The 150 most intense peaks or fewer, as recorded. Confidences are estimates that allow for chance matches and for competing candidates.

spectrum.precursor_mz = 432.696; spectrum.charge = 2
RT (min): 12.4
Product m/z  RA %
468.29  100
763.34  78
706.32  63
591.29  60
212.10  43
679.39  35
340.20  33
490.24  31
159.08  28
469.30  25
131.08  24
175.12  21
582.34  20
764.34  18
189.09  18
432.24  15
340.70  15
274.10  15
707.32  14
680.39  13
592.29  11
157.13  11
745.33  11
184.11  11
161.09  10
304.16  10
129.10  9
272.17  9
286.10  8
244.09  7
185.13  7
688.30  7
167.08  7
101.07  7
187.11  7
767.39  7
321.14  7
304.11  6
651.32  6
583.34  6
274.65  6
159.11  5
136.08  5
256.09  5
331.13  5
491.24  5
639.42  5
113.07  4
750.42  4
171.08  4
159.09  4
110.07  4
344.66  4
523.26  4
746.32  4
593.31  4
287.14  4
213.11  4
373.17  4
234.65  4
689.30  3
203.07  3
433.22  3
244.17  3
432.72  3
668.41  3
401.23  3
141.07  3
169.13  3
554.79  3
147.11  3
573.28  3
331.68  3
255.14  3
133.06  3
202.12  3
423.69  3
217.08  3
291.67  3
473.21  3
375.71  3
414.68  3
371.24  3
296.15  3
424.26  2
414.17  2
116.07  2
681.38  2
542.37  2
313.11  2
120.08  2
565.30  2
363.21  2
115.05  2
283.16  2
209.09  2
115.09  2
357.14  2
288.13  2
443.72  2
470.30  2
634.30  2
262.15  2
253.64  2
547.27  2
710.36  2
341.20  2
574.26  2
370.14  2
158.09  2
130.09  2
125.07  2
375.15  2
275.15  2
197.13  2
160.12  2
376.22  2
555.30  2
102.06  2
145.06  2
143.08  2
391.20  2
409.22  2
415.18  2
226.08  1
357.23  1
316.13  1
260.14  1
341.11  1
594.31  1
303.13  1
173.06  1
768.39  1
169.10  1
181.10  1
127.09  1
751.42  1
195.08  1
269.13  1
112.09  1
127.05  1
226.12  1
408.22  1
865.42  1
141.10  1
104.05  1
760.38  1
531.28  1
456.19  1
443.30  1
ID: TGDTWER (confident, 99%)
Modified residues: none
Formula: C36H53N11O14
Cleavages seen: 6 of 6
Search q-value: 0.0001
Protein match: Peptidoglycan-binding LysM (Amuc_0657, B2UPV9)
Location: 158-164
Species: Akkermansia muciniphila
Observed mass: 863.377 Da
Peak annotations:
mz,ion
102.06,E immonium
112.09,R-NH3 immonium
131.08,a2
141.07,b2-H2O
145.06,internal-GD-CO
158.09,y1-NH3
159.08,b2
159.09,W immonium
173.06,internal-GD
175.12,y1
189.09,internal-DT-CO
217.08,internal-DT
256.09,b3-H2O
260.14,internal-TW-CO
274.10,b3
287.14,y2-NH3
288.13,internal-TW
296.15,y4^2+
304.16,y2
316.13,internal-WE
344.66,y5-H2O^2+
357.14,b4-H2O
373.17,y6-H2O^2+
375.15,b4
473.21,y3-NH3
490.24,y3
491.24,y3 isotope
573.28,y4-H2O
574.26,y4-NH3
591.29,y4
592.29,y4 isotope
688.30,y5-H2O
706.32,y5
707.32,y5 isotope
745.33,y6-H2O
763.34,y6
764.34,y6 isotope
Likely also present: IAPNPVPR, charge 2, m/z 432.26; its peaks: b2 185.13, y2 272.17, y3 371.24, y4 468.29, y5 582.34, y6 679.39, y7 750.42

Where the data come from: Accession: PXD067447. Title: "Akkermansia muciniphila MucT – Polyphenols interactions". The sample derives from Akkermansia muciniphila ATCC BAA-835. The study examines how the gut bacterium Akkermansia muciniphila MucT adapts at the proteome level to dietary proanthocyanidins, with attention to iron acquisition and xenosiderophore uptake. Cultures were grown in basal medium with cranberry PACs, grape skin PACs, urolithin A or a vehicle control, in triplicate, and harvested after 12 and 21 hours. The sample: strain: MucT (ATCC BAA-835); material: cells; medium: basal medium; treatment: vehicle control; time: 12 h. The sample was digested using trypsin. Fragmentation was carried out by HCD, with Orbitrap Exploris 480 as the instrument.